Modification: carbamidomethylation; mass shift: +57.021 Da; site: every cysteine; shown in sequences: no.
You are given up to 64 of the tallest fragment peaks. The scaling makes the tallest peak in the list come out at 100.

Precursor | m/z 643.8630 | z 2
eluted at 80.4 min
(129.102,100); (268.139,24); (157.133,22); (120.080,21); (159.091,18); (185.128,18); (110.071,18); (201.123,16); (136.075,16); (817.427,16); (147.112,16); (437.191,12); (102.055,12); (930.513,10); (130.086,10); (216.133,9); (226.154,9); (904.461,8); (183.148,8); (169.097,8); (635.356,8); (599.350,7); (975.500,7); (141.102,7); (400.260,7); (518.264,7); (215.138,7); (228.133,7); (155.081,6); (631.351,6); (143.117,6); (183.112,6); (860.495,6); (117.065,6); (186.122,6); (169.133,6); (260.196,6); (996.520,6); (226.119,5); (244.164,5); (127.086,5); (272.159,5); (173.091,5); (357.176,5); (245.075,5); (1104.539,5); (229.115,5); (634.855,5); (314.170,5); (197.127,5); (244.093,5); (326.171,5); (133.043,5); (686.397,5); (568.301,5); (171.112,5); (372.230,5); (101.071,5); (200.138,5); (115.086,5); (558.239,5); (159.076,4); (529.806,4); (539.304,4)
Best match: EVKIDEELALK
Chance of being right: 85%
Alternatives: none close
Modified residues: none
Chemical formula: C57H99N13O20
Error: -1.2 ppm
Cleavages seen: 5 of 10
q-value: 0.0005
Protein match: Small ribosomal subunit protein bS16 (rpsP, P21474)
Organism: Bacillus subtilis
Order taken from the database: E1-V2, D5-A9
Matched peaks:
102.055 → a1
129.102 → y1-H2O
130.086 → y1-NH3
147.112 → y1
201.123 → a2
229.115 → b2
260.196 → y2
529.806 → y9 2+
568.301 → b5-NH3
634.855 → precursor-H2O 2+
635.356 → precursor-H2O 2+ isotope
817.427 → y7
930.513 → y8

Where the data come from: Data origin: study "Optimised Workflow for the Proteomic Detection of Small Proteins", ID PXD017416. Organism of origin: Bacillus subtilis subsp. subtilis str. 168. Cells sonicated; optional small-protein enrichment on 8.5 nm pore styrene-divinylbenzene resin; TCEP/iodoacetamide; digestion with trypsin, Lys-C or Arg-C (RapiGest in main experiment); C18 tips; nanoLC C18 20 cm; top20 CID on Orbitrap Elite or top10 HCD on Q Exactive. The sample: strain: 168 trp+; material: cells (intracellular proteins); extract: Lys-C digest; method: Q Exactive, HCD. The sample was digested using trypsin. Fragmentation | HCD.